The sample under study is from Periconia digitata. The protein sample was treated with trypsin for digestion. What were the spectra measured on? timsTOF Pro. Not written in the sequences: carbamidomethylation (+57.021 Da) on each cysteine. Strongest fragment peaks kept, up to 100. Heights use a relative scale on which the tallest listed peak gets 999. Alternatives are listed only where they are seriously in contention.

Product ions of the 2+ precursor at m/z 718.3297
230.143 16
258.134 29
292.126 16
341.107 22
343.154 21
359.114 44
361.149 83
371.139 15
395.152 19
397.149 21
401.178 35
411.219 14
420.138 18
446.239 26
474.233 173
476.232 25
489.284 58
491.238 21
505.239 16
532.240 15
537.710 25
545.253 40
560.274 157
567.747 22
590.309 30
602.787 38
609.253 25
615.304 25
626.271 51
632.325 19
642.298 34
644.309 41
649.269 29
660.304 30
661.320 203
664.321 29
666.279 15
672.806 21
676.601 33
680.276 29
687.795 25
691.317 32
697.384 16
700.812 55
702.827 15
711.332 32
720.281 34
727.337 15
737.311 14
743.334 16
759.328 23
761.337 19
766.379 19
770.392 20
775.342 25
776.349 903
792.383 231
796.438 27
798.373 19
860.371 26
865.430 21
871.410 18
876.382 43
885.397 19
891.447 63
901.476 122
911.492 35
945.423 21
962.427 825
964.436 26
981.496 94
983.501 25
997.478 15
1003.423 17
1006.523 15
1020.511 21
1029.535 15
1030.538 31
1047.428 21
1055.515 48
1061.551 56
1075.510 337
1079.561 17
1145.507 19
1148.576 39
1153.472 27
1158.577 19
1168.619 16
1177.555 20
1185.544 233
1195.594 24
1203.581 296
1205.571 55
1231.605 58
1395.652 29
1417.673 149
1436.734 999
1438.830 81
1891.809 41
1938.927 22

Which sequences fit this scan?
TMQLWDTAGQER [high]

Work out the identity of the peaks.
776.349 is y7, 962.427 is y8, 1075.510 is y9, 1203.581 is y10, 1185.544 is y10-H2O, 661.320 is y6, 474.233 is b4, 560.274 is y5, 361.149 is b3, 876.382 is b7, 642.298 is b5-H2O, 660.304 is b5, 446.239 is a4, 775.342 is b6, 759.328 is y7-NH3

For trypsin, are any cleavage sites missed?
Zero missed sites.